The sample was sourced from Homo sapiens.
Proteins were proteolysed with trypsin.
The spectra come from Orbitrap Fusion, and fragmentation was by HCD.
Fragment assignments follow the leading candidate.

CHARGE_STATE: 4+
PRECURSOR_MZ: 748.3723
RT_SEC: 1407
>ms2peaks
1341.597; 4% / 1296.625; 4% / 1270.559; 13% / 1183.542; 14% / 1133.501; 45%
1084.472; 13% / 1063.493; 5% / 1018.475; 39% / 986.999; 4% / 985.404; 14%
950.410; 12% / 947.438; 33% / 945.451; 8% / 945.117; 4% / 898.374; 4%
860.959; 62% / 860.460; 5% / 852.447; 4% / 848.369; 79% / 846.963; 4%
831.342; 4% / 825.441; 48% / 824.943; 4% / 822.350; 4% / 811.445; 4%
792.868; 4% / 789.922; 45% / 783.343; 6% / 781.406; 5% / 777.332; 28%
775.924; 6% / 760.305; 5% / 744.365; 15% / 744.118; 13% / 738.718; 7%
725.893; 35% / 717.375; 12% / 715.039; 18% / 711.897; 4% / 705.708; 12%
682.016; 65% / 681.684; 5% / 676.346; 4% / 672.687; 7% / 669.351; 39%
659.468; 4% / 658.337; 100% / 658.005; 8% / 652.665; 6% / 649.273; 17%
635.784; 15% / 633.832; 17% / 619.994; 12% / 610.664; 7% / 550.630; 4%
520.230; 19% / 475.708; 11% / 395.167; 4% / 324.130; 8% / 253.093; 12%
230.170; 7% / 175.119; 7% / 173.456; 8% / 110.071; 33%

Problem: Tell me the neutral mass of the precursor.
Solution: That works out to 2989.460 Da: (m/z − 1.00728) × 4.

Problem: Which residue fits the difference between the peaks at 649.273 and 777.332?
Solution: The spacing of 128.059 matches glutamine (Q), whose residue mass is 128.059.

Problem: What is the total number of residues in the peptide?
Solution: Its length is 22 residues.

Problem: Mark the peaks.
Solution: b_13^3 (658.34); y_7 (848.37); b_14^3 (682.02); b_11^2 (860.96); b_10^2 (825.44); y_10 (1133.50); b_9^2 (789.92); y_9 (1018.48); b_7^2 (669.35); b_8^2 (725.89); y_8 (947.44); Imm-H (110.07); y_6 (777.33); y_4 (520.23); b_15^3 (715.04); b_6^2 (633.83); y_5 (649.27); y_11^2 (635.78); p-17^4 M+1 (744.37); p-17^4 (744.12); y_11 (1270.56); int(HD) (253.09); b_8-17^2 (717.38); b_12^3 (619.99); int(AHD) (324.13); b_16^3 (738.72); y_1 (175.12); cleaved tag (230.17); y_6-17 (760.31); b_17^3 (781.41); b_11-17^2 (852.45); y_12 (1341.60); b_13^2 (987.00); int(AAHD) (395.17); y_7-17 (831.34)

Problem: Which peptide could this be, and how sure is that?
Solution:
  (tmt)-C(cam)FEK(tmt)NEAIQAAHDAVAQEGQC(cam)R, high

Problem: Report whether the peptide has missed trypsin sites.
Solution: Missed after K4; count 1.